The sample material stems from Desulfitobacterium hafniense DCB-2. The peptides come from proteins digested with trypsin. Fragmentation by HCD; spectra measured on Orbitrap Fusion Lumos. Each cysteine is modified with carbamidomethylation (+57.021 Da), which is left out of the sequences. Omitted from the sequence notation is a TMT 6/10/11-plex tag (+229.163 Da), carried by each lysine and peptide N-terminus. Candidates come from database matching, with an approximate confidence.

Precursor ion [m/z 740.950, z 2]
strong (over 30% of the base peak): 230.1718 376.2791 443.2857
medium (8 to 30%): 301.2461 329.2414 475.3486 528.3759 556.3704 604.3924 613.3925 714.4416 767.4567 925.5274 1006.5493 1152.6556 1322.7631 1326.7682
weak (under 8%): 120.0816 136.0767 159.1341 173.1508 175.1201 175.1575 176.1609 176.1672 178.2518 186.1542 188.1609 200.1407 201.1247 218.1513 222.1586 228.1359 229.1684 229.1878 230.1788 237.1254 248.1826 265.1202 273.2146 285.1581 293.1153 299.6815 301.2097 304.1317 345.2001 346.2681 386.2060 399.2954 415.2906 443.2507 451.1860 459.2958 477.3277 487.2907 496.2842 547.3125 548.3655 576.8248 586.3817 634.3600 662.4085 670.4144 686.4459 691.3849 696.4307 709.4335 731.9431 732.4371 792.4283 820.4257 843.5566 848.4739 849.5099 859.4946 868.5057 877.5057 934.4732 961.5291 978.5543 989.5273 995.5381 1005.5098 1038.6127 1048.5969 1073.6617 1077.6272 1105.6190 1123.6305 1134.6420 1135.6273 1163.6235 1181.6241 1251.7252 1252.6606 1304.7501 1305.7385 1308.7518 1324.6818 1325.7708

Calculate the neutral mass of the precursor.
1479.885 Da, obtained as 2 × (m/z − 1.00728).

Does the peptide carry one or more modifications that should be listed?
No.

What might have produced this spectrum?
VNLGTYEVK, probability 99%

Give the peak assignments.
m/z 136.0767: imm Y
m/z 200.1407: NL-CO internal
m/z 228.1359: NL internal
m/z 230.1718: intact tag
m/z 237.1254: TY-CO internal
m/z 265.1202: TY internal
m/z 285.1581: NLG internal
m/z 293.1153: YE internal
m/z 301.2461: a1+
m/z 329.2414: b1+
m/z 376.2791: y1+
m/z 386.2060: NLGT internal
m/z 415.2906: a2+
m/z 443.2857: b2+
m/z 451.1860: GTYE internal
m/z 475.3486: y2+
m/z 528.3759: a3+
m/z 556.3704: b3+
m/z 586.3817: y3-H2O+
m/z 604.3924: y3+
m/z 613.3925: b4+
m/z 686.4459: a5+
m/z 696.4307: b5-H2O+
m/z 714.4416: b5+
m/z 731.9431: precursor-H2O++
m/z 732.4371: precursor-NH3++
m/z 767.4567: y4+
m/z 849.5099: a6+
m/z 859.4946: b6-H2O+
m/z 868.5057: y5+
m/z 877.5057: b6+
m/z 925.5274: y6+
m/z 978.5543: a7+
m/z 989.5273: b7-NH3+
m/z 1006.5493: b7+
m/z 1038.6127: y7+
m/z 1077.6272: a8+
m/z 1105.6190: b8+
m/z 1134.6420: y8-H2O+
m/z 1135.6273: y8-NH3+
m/z 1152.6556: y8+